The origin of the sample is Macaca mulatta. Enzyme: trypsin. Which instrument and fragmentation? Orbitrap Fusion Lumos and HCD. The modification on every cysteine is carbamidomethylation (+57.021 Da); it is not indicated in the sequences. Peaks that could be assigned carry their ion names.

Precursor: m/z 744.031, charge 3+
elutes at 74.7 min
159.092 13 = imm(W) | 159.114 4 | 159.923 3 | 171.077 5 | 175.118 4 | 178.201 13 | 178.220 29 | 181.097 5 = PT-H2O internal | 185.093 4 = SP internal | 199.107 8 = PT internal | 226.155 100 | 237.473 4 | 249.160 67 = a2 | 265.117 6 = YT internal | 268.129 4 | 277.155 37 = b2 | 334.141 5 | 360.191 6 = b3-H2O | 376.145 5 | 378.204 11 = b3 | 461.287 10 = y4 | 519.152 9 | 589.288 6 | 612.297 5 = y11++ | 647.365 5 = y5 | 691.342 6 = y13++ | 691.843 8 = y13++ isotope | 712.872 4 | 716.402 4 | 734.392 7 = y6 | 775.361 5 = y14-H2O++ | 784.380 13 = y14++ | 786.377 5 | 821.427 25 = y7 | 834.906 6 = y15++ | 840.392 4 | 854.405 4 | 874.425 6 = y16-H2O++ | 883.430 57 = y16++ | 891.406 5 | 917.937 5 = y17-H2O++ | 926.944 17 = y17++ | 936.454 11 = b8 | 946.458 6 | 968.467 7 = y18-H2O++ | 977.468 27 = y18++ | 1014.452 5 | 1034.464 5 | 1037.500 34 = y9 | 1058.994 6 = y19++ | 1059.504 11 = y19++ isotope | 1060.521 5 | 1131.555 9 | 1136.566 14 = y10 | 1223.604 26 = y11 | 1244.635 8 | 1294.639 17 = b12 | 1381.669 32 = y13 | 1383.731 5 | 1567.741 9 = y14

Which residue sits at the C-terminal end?
Lysine [K].

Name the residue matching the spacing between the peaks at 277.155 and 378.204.
A residue mass of 101.048, that of threonine (T), matches the observed gap of 101.049.

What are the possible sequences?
{"IYTSPTWSASVTDSSWSARK": "very high"}